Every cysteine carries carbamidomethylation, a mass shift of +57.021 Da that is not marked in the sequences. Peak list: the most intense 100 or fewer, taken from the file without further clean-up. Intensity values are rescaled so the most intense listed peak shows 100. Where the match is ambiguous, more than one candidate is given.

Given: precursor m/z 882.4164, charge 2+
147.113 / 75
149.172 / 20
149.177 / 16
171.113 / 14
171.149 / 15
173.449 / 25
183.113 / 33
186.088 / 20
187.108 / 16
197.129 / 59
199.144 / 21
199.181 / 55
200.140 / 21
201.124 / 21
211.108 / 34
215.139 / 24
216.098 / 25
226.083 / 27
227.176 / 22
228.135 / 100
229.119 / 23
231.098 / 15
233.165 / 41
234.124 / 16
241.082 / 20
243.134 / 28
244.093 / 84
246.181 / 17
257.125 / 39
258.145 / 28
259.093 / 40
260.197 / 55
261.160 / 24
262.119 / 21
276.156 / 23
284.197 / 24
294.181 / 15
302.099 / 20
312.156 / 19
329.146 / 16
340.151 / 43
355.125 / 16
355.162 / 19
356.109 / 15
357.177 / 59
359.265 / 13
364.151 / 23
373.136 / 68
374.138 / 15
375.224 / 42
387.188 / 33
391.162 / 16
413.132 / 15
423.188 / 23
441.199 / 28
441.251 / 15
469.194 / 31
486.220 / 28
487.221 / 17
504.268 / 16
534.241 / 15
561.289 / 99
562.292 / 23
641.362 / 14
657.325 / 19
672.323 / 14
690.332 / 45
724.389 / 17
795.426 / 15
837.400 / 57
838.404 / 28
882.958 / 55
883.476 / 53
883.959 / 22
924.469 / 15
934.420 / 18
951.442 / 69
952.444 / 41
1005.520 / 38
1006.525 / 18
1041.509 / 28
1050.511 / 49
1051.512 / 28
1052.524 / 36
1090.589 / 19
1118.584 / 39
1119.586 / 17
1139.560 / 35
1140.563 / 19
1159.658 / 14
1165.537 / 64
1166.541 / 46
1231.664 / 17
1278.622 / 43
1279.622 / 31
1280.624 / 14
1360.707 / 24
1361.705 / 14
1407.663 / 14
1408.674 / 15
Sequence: INEELDVNFEGEDLK
Probability: 90%
Competing matches: none close
PTMs: none | Calculated mass: 1762.8261 Da | Share of listed intensity explained: 47% | Cleavages seen: 13 of 14
Interpreted peaks:
y1: 147.113
a2: 200.140
b2-17: 211.108
b2: 228.135
y2: 260.197
GED internal: 302.099
DVN internal: 329.146
b3-17: 340.151
NEE-18 internal: 355.125
b3: 357.177
NEE internal: 373.136
NEE internal isotope: 374.138
y3: 375.224
NFE internal: 391.162
b4-17: 469.194
b4: 486.220
b4 isotope: 487.221
y4: 504.268
y5: 561.289
y5 isotope: 562.292
y6-18: 672.323
y6: 690.332
y7: 837.400
y7 isotope: 838.404
y8-17: 934.420
y8: 951.442
y8 isotope: 952.444
y9: 1050.511
y9 isotope: 1051.512
y9 2nd isotope: 1052.524
y10: 1165.537
y10 isotope: 1166.541
y11: 1278.622
y11 isotope: 1279.622
y11 2nd isotope: 1280.624
y12: 1407.663
y12 isotope: 1408.674

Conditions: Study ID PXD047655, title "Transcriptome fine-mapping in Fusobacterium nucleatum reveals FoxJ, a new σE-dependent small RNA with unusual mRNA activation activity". Organism(s): Fusobacterium nucleatum subsp. nucleatum ATCC 23726. The sample: strain: ATCC 23726; material: cells; genome: NZ_CP028109.1. Enzyme: trypsin. The fragmentation method was HCD, and the measurements were made on Orbitrap Fusion.